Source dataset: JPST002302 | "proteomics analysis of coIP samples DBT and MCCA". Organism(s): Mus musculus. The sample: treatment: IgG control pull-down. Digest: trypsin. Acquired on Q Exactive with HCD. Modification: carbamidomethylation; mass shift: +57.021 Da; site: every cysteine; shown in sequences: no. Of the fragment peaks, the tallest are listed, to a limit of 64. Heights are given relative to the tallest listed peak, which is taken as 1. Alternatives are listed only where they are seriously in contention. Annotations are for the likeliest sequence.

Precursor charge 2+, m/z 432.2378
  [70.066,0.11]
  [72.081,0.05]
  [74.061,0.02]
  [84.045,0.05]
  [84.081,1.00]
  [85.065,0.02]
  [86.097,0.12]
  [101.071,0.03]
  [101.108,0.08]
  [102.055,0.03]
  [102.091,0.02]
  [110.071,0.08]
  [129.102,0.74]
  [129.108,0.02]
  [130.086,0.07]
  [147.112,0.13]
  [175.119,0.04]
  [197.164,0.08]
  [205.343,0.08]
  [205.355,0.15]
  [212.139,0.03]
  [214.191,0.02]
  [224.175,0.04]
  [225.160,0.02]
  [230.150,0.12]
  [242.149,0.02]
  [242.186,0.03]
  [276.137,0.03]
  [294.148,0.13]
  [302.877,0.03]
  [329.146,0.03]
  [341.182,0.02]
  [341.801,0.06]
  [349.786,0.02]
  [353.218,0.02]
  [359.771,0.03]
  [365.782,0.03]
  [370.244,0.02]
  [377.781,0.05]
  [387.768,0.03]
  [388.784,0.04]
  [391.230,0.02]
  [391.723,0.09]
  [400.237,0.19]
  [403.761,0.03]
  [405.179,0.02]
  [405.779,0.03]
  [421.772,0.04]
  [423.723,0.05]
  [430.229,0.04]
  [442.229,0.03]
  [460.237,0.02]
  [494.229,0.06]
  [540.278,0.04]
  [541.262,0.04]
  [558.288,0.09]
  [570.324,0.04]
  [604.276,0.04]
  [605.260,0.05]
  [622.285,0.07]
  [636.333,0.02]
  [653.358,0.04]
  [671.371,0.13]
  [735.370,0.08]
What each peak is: y1+ +K (147.112), y2+ +M[Oxidation] (294.148), y4+ +AQ[Deamidated] (494.229), y5+ +Q (622.285), y6+ +L (735.370), b2+ +KL (242.186), b3+ +Q (370.244), b5+ +AQ[Deamidated] (570.324), y1-H2O+ (129.102), y1-NH3+ (130.086), y2-CH4SO+ (230.150), y2-H2O+ (276.137), y3-H2O+ (405.179), y4-CH4SO+ (430.229), y5-CH4SO+ (558.288), y5-NH3+ (605.260), y6-CH4SO+ (671.371), b2-H2O+ (224.175), b2-NH3+ (225.160), b3-NH3+ (353.218), b4-H2O++ (212.139), b6-CH4SO+ (653.358), a1+ (101.108), a2+ (214.191), precursor-CH4SO++ (400.237), precursor-NH3++ (423.723), int. QAQ[Deamidated] (329.146), int. LQAQ[Deamidated] (442.229), imm. Q-NH3 (84.045), imm. K-NH3 (84.081), imm. L/I (86.097), imm. Q (101.071)
Candidate peptides:
1. KLQAQ[Deamidated]M[Oxidation]K [confident]
Precursor error: +3.2 ppm
Share of listed intensity explained: 72%
Backbone bonds with an ion: 5 of 6